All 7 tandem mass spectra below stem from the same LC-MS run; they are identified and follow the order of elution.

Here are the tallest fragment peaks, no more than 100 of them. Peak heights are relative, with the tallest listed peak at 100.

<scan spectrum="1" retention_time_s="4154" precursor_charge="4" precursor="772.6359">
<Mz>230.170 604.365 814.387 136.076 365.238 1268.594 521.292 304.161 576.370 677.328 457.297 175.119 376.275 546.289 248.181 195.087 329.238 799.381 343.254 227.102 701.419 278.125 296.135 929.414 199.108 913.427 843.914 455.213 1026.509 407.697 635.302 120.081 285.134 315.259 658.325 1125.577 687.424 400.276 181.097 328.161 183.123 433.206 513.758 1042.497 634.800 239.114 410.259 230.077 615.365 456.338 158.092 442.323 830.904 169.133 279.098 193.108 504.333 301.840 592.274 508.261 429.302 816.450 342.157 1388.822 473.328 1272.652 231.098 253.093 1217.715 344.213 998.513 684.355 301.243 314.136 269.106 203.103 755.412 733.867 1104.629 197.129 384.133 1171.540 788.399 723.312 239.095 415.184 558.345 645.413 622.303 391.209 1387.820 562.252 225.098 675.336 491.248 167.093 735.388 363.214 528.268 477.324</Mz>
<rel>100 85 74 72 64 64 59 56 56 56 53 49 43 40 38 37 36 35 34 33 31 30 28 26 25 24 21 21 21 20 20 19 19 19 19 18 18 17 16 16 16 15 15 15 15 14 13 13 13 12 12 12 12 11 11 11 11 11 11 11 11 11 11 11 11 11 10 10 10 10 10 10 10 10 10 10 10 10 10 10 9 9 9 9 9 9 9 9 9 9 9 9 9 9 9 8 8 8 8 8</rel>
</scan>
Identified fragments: {"imm. F": 120.081, "imm. Y": 136.076, "y1-NH3": 158.092, "y1": 175.119, "intact tag": 230.170, "GHT-H2O internal": 278.125, "GHT internal": 296.135, "y2": 304.161, "FHG internal": 342.157, "a1": 365.238, "DHM internal": 384.133, "y6++": 407.697, "y3": 433.206, "PELD internal": 455.213, "b2": 521.292, "y4": 546.289, "PELDH internal": 592.274, "y10++": 634.800, "y10++ isotope": 635.302, "y5": 677.328, "b3": 684.355, "PELDHM internal": 723.312, "b10++": 733.867, "b4": 799.381, "y6": 814.387, "b12-H2O++": 843.914, "b5": 913.427, "y7": 929.414, "a6": 998.513, "b6": 1026.509, "y8": 1042.497, "b7": 1125.577, "y9": 1171.540, "y10": 1268.594, "b8": 1272.652}
Peptide matches:
1. [TMT6plex]-YQYDNLVFHGHTIPELDHMLEER selected as M+2 [0.99]
Formula: C136[13C]4H206N35[15N]O41S
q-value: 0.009

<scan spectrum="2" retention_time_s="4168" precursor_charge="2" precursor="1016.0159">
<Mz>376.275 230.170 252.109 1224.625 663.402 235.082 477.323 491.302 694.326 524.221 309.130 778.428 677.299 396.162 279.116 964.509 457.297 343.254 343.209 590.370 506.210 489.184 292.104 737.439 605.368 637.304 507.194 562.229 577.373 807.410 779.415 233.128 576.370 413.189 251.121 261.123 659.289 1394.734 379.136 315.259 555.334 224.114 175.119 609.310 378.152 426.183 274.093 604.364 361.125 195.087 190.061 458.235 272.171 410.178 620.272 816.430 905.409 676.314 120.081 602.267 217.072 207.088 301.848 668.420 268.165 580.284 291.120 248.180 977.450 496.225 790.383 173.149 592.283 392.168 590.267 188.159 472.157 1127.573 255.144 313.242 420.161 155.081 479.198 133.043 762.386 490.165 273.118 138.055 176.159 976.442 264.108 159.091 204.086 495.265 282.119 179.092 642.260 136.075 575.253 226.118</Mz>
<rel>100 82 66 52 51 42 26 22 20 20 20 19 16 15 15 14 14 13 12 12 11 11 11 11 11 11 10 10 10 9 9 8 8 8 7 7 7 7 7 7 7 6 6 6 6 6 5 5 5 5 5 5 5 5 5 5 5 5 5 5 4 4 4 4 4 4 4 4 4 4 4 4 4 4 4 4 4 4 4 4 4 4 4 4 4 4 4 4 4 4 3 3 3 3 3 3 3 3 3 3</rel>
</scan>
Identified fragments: {"imm. Y": 136.075, "imm. W": 159.091, "HG internal": 195.087, "a2": 224.114, "intact tag": 230.170, "PY-CO internal": 233.128, "b2-NH3": 235.082, "b2": 252.109, "PY internal": 261.123, "HGS-H2O internal": 264.108, "GIP internal": 268.165, "GSQ internal": 273.118, "HGS internal": 282.119, "b3-H2O": 291.120, "b3-NH3": 292.104, "b3": 309.130, "y1": 376.275, "b4-H2O": 378.152, "b4-NH3": 379.136, "b4": 396.162, "HGSQ internal": 410.178, "y2": 477.323, "a5": 496.225, "b5-H2O": 506.210, "b5-NH3": 507.194, "b5": 524.221, "PYWD internal": 562.229, "a6": 609.310, "b6-NH3": 620.272, "b6": 637.304, "y3": 663.402, "b7-H2O": 676.314, "b7-NH3": 677.299, "b7": 694.326, "y4": 778.428, "a8": 779.415, "b8-NH3": 790.383, "b8": 807.410, "y5": 964.509, "y6": 1127.573, "y7": 1224.625, "y9": 1394.734}
Peptide matches:
1. NHGSQIGIPYWDWTK[TMT6plex] [0.99]
Formula: C92[13C]4H136N23[15N]O25
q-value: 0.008

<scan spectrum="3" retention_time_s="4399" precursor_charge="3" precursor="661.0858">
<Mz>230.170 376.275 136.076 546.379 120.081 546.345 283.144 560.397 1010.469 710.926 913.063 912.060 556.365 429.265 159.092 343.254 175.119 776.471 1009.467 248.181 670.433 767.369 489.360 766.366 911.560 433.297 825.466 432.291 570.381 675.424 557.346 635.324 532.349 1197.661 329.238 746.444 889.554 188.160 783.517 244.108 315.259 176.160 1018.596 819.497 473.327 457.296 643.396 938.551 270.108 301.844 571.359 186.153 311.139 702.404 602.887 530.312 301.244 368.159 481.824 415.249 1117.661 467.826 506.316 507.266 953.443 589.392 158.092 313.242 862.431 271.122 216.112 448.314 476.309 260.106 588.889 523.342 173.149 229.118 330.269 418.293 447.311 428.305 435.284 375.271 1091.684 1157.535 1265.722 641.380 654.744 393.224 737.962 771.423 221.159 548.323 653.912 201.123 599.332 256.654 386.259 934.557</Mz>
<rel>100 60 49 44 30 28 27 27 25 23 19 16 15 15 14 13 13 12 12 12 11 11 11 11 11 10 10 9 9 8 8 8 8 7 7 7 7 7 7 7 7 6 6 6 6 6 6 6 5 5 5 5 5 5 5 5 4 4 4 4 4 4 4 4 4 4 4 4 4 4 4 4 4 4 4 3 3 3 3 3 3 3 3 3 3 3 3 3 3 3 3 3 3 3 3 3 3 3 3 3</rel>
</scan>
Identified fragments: {"imm. Y": 136.076, "intact tag": 230.170, "a1": 315.259, "b1": 343.254, "y1": 376.275, "b3++": 432.291, "b4++": 481.824, "y2": 489.360, "b2": 506.316, "b5++": 546.345, "y3": 560.397, "b6++": 602.887, "p-H2O+++": 654.744, "y4": 675.424, "b8++": 710.926, "y9++": 737.962, "b9++": 746.444, "y5": 776.471, "y10++": 819.497, "y6": 889.554, "y7": 1018.596, "b5": 1091.684, "y8": 1117.661}
Peptide matches:
1. [TMT6plex]-LYK[TMT6plex]VEITDALK[TMT6plex] selected as M+1 [0.99]
Formula: C84[13C]12H161N16[15N]3O24
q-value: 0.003

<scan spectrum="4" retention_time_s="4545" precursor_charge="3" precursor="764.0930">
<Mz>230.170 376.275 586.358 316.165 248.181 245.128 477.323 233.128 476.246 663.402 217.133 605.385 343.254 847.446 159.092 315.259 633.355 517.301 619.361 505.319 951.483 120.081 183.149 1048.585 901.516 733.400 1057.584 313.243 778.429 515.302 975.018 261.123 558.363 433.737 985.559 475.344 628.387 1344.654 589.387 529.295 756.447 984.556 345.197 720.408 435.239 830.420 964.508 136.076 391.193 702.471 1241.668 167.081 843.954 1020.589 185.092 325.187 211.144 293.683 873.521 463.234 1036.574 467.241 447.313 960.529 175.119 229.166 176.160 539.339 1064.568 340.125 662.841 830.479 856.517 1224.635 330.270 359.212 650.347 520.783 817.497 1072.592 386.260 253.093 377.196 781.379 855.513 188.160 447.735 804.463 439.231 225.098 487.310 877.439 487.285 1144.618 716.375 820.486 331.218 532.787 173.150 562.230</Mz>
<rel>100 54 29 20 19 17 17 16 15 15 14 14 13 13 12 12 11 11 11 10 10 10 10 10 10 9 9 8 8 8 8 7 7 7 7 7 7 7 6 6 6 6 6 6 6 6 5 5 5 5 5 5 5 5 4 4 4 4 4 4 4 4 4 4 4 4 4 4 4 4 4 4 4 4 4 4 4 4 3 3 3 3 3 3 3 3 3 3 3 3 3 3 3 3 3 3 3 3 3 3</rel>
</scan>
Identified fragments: {"imm. F": 120.081, "intact tag": 230.170, "b1": 345.197, "y1": 376.275, "y2": 475.344, "a3": 487.310, "b3": 515.302, "y3": 589.387, "b4": 628.387, "y4": 702.471, "b5": 756.447, "y5": 817.497, "b7": 984.556, "b7 isotope": 985.559}
Peptide matches:
1. [TMT6plex]-DLGLQLDSHDFDLNVK[TMT6plex] selected as M+3 [0.90]
Formula: C96[13C]8H165N23[15N]2O32

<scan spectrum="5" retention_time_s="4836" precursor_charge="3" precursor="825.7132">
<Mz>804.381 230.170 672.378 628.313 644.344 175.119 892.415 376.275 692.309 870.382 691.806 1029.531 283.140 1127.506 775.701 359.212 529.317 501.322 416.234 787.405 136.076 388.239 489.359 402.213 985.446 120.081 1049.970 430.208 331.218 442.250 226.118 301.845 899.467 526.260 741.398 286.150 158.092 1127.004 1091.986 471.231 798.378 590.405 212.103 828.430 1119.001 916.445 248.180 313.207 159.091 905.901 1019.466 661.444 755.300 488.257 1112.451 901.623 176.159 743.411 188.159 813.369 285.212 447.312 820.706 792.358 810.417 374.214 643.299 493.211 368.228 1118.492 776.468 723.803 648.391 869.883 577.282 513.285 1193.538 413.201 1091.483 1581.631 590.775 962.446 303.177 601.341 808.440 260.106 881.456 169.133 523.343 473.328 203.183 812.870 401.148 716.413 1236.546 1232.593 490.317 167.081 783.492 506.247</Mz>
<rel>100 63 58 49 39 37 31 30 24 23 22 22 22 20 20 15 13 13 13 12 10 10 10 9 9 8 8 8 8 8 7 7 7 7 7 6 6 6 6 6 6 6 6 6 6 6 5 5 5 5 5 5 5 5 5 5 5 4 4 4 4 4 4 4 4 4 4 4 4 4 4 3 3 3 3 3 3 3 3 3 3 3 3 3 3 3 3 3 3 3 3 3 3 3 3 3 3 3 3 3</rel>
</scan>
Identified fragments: {"y1-NH3": 158.092, "y1": 175.119, "intact tag": 230.170, "y2-NH3": 286.150, "y2": 303.177, "y3": 374.214, "b2-CH4SO": 442.250, "y4-NH3": 471.231, "y4": 488.257, "b2": 506.247, "b3-CH4SO": 513.285, "b3": 577.282, "y5": 601.341, "b4-CH4SO": 628.313, "y6": 672.378, "b4": 692.309, "b5-CH4SO": 741.398, "y7": 787.405, "y14++": 792.358, "p-CH4SO+++": 804.381, "b6-CH4SO": 828.430, "b7-CH4SO": 899.467, "y8": 916.445, "y18++": 985.446, "y9": 1029.531, "y19++": 1049.970, "y11-NH3": 1236.546}
Peptide matches:
1. [TMT6plex]-M[Oxidation]EADISAMQSDLEDAINAQR + a sodium ion in place of a proton (+21.982 Da) (site open) [0.90]

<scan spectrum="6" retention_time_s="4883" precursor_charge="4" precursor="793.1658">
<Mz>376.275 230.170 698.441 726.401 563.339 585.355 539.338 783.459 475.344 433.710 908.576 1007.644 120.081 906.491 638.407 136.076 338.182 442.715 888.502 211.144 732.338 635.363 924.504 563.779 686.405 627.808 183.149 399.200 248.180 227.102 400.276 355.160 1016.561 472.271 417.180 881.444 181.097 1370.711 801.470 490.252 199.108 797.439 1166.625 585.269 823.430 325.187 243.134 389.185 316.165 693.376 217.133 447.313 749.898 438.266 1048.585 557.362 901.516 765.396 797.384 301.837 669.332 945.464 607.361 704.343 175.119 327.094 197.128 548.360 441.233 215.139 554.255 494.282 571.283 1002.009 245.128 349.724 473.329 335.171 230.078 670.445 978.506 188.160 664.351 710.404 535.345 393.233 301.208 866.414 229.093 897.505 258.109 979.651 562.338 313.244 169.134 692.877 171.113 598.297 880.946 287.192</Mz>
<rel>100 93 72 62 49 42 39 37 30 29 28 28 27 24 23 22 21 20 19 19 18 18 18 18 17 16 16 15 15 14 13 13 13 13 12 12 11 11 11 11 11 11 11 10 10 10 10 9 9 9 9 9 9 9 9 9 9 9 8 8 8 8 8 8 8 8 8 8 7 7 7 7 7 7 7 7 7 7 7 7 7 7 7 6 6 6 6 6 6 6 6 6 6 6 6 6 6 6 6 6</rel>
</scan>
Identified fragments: {"imm. F": 120.081, "y2-H2O": 229.093, "y2-NH3": 230.078, "intact tag": 230.170, "b1": 301.208, "b4++": 335.171, "b5++": 399.200, "b6-H2O++": 433.710, "b2": 438.266, "b6++": 442.715, "b7-H2O++": 490.252, "y5-NH3": 554.255, "b8++": 563.779, "y5": 571.283, "b3": 598.297, "b9++": 627.808, "b4": 669.332, "b6-H2O": 866.414}
Peptide matches:
1. [TMT6plex]-AHC[Carbamidomethyl]AQSIEQLPMK[TMT6plex]PFAFPSPLNNN [0.90]
Formula: C136[13C]8H223N35[15N]2O39S2
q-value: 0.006

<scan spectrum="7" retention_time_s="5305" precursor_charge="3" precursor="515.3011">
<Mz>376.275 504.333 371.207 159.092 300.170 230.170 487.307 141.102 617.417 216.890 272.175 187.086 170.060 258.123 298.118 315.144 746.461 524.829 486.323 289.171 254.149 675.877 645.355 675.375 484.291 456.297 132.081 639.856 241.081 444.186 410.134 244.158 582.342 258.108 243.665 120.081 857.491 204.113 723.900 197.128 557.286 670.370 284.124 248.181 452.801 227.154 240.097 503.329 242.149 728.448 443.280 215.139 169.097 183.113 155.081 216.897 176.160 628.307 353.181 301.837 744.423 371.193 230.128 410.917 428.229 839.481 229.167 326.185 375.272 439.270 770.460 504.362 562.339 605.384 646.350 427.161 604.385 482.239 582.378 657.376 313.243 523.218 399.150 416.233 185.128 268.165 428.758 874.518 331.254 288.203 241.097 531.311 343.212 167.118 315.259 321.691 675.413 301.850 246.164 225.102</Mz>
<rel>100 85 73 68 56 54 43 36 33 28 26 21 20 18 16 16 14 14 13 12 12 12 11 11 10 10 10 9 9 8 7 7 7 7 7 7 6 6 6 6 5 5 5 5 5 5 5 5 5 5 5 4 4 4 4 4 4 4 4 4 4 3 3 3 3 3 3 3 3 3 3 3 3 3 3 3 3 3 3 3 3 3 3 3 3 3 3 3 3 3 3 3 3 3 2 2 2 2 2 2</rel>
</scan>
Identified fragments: {"imm. W": 159.092, "AI internal": 185.128, "WA-CO internal": 230.128, "intact tag": 230.170, "QE-H2O internal": 240.097, "LQ internal": 242.149, "y2-NH3++": 244.158, "QE internal": 258.108, "WA internal": 258.123, "a2": 272.175, "b2": 300.170, "WQ internal": 315.144, "a3": 343.212, "QEL-H2O internal": 353.181, "QEL internal": 371.193, "b3": 371.207, "y1": 376.275, "IWQ internal": 428.229, "y5-H2O++": 428.758, "WQE internal": 444.186, "a4": 456.297, "b4": 484.291, "y2-H2O": 486.323, "y2-NH3": 487.307, "y2": 504.333, "WAIW internal": 557.286, "y3": 617.417, "b5": 670.370, "y4-H2O": 728.448, "y4": 746.461, "y5-NH3": 857.491, "y5": 874.518}
Peptide matches:
1. IWAIWQELQK[TMT6plex] [0.99]
Formula: C72[13C]4H115N16[15N]O17

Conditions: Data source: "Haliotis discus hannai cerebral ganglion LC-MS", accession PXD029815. The analysed material came from Haliotis discus hannai. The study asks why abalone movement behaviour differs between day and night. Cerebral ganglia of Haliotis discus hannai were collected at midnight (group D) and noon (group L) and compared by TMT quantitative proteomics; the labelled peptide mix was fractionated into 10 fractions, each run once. Enzymatic digestion was performed using trypsin. Spectra were recorded on LTQ FT using HCD fragmentation.